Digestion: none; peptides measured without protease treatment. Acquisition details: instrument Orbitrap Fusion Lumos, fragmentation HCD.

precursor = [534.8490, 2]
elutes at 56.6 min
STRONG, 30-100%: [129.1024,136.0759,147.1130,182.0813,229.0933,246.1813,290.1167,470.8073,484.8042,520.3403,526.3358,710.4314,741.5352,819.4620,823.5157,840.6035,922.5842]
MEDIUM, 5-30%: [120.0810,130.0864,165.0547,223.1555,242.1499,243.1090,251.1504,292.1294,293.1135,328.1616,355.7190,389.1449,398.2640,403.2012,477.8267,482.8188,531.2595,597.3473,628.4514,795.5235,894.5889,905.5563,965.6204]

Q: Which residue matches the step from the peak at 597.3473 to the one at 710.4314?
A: A difference of 113.0841 is observed; it matches leucine or isoleucine (L/I), residue mass 113.0841.

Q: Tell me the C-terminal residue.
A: Lysine, i.e. K.

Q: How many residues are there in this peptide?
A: It contains 9 residues.

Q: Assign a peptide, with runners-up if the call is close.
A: NNVIRLLVK [0.99]

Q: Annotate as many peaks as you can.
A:
129.1024	y1-H2O
130.0864	y1-NH3
147.1130	y1
229.0933	b2
246.1813	y2
328.1616	b3
355.7190	b6 2+
477.8267	y8 2+
526.3358	parent-NH3 2+
597.3473	b5
628.4514	y5
710.4314	b6
741.5352	y6
795.5235	a7
823.5157	b7
840.6035	y7
894.5889	a8
905.5563	b8-NH3
922.5842	b8

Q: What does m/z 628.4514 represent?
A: The signal at m/z 628.4514 corresponds to y5, namely the last 5 residues (RLLVK), charge 1+.

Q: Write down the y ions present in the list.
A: y1, y2, y5, y6, y7 and y8.